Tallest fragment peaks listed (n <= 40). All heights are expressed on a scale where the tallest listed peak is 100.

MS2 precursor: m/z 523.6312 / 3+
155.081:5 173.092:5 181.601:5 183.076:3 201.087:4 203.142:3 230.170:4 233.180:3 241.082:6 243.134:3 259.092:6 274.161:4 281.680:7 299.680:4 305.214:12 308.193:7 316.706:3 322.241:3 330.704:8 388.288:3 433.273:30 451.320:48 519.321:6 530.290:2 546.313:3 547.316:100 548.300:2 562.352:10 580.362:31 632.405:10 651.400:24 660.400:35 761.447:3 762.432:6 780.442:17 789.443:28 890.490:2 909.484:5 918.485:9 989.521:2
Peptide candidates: {"(tmtpro)-QNLEEAEK(tmtpro)": "99%"}
Theoretical neutral mass: 1567.8703 Da
Error: +0.9 ppm
Taxon: Mus musculus
Precursor neutral mass: 1567.872 Da
Order not shown by the fragments: none
Fragment assignments: [(173.092, "int(EA-28)"), (183.076, "int(EA-18)"), (201.087, "int(EA)"), (241.082, "int(EE-18)"), (243.134, "int(LE)"), (259.092, "int(EE)"), (281.680, "y2-18(2+)"), (305.214, "intact tag"), (433.273, "b1"), (451.320, "y1"), (519.321, "a2"), (530.290, "b2-17"), (547.316, "b2"), (562.352, "y2-18"), (580.362, "y2"), (632.405, "a3"), (651.400, "y3"), (660.400, "b3"), (761.447, "a4"), (762.432, "y4-18"), (780.442, "y4"), (789.443, "b4"), (890.490, "a5"), (909.484, "y5"), (918.485, "b5"), (989.521, "b6")]

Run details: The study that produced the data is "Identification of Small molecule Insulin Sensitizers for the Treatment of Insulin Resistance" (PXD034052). Sample: Mus musculus. Sample details: multiplex: pooled TMTpro-16plex channels of mixed experimental conditions. Digestion protease: trypsin. Setup: Orbitrap Eclipse, HCD.